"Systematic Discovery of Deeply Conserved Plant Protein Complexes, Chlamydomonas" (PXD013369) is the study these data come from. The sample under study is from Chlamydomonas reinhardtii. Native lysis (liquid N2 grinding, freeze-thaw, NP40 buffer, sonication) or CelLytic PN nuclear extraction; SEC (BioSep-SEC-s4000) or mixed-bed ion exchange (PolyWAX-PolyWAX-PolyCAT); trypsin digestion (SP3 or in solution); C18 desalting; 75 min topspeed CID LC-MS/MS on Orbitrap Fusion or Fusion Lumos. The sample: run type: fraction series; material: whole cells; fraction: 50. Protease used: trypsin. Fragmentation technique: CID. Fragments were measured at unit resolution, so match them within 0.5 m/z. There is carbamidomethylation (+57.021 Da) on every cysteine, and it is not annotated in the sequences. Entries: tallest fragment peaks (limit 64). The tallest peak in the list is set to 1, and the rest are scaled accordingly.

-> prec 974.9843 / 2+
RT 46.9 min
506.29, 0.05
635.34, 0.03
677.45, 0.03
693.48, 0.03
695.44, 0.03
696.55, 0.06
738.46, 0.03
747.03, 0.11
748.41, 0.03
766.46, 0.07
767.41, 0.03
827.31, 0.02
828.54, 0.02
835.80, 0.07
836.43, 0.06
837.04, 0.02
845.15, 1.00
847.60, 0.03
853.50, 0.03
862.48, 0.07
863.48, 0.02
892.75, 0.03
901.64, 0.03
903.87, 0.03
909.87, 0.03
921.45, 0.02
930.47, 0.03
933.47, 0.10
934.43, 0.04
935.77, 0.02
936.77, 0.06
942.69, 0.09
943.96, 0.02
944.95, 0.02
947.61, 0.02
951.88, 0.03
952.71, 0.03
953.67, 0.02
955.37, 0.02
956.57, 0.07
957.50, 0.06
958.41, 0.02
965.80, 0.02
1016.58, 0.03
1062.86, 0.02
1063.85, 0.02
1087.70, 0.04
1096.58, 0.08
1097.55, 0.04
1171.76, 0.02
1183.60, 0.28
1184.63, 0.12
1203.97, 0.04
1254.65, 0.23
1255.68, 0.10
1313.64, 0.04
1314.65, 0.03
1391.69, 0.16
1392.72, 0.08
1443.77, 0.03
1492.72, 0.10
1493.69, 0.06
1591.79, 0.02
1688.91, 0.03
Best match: FLPVTHASYANLEEMAR
Match confidence: 99%
PTMs: none; Calculated mass: 1947.9513 Da; Precursor mass error: +1.4 ppm; Bond coverage: 12 of 16; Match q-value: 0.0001; Protein match: THUMP domain-containing protein (CHLRE_14g629550v5, A0A2K3CYK3); Protein's organism: Chlamydomonas reinhardtii; Order taken from the database: N11-L12, E14-R17
Fragment assignments:
m/z 506.29: y4
m/z 635.34: y5
m/z 677.45: b6-18
m/z 695.44: b6
m/z 696.55: y12^2
m/z 738.46: a7
m/z 747.03: y13^2
m/z 766.46: b7
m/z 767.41: b7 iso1
m/z 845.15: y15^2
m/z 853.50: b8
m/z 862.48: y7
m/z 863.48: y7 iso1
m/z 901.64: y16^2
m/z 933.47: y8
m/z 934.43: y8 iso1
m/z 1016.58: b9
m/z 1087.70: b10
m/z 1096.58: y9
m/z 1097.55: y9 iso1
m/z 1183.60: y10
m/z 1254.65: y11
m/z 1255.68: y11 iso1
m/z 1391.69: y12
m/z 1392.72: y12 iso1
m/z 1443.77: b13
m/z 1492.72: y13
m/z 1493.69: y13 iso1
m/z 1591.79: y14
m/z 1688.91: y15